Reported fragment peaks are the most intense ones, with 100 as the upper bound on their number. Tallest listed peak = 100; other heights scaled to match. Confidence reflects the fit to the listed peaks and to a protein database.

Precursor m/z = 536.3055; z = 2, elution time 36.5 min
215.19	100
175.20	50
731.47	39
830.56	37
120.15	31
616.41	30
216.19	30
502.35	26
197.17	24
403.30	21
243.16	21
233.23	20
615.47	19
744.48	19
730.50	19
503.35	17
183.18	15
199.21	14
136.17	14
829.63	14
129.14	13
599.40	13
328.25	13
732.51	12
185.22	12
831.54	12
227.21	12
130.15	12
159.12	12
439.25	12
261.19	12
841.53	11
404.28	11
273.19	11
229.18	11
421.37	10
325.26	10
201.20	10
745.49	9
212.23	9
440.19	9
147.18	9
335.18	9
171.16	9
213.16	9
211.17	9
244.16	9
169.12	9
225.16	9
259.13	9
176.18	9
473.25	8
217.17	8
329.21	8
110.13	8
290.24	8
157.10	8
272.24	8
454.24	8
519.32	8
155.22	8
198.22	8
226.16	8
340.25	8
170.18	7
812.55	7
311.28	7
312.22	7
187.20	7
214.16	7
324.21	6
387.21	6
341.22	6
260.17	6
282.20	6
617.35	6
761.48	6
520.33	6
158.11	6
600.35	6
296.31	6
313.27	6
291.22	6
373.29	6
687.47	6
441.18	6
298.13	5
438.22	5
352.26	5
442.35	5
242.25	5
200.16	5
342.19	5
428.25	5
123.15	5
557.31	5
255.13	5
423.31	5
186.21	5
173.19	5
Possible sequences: {"EIVDLVIDR": "tentative", "EIVDLVLDR": "tentative"}
Measured neutral mass: 1070.596 Da
Peak labels for the leading candidate: y1 at 175.20, a2 at 215.19, b2-H2O at 225.16, b2 at 243.16, y2-H2O at 272.24, y2-NH3 at 273.19, y2 at 290.24, b3-H2O at 324.21, y3 at 403.30, b4-H2O at 439.25, y4 at 502.35, y5 at 615.47, y6 at 730.50, y7-NH3 at 812.55, y7 at 829.63

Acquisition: This sample is of Apis mellifera origin. The protease used was trypsin. The measurements used Orbitrap Exploris 240 as the mass spectrometer and HCD for fragmentation. MS2 resolution: low (0.5 m/z tolerance).